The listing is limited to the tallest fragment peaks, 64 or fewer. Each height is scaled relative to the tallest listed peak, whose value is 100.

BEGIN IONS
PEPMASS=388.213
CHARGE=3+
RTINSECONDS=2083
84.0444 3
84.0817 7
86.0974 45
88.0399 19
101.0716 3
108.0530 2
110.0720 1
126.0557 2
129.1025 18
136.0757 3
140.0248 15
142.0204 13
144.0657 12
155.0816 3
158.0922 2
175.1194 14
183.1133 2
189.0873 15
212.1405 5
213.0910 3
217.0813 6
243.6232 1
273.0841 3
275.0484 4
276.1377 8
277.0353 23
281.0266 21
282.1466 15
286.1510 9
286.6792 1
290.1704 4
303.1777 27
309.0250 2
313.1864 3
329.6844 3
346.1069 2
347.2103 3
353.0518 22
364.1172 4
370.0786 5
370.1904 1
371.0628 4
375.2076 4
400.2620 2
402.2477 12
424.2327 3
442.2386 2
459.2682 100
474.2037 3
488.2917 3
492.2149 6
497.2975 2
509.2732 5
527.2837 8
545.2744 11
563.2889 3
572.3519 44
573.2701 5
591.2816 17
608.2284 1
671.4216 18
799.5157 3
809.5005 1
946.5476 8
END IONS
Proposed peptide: DTM(ox)KVLGVQR
Posterior probability: 0.99
Molecular formula: C48H87N15O16S
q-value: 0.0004
Source protein: Exocyst complex component 4 (EXOC4, Q96A65)
Stretches of unproven order: D1-T2
Identified fragments:
175.1194: y1
303.1777: y2
402.2477: y3
459.2682: y4
572.3519: y5
286.6792: y5(2+)
671.4216: y6
799.5157: y7
400.2620: y7(2+)
946.5476: y8
217.0813: b2
364.1172: b3
492.2149: b4
591.2816: b5
158.0922: y1-NH3
286.1510: y2-NH3
442.2386: y4-NH3
346.1069: b3-H2O
474.2037: b4-H2O
527.2837: b5-CH4SO
573.2701: b5-H2O
88.0399: a1
189.0873: a2
563.2889: a5
276.1377: int. M(ox)K
375.2076: int. M(ox)KV
488.2917: int. M(ox)KVL
84.0444: Imm-Q-NH3
84.0817: Imm-K-NH3
86.0974: Imm-L/I
101.0716: Imm-Q

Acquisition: The biological source of the sample is Homo sapiens. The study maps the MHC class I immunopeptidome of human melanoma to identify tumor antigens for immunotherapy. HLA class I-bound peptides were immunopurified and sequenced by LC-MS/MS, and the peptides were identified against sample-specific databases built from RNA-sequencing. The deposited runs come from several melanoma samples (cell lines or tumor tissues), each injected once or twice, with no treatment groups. Conditions of this sample: extract: MHC class I immunoprecipitated peptides. Prep note: protease digestion skipped. Spectra were acquired on orbitrap.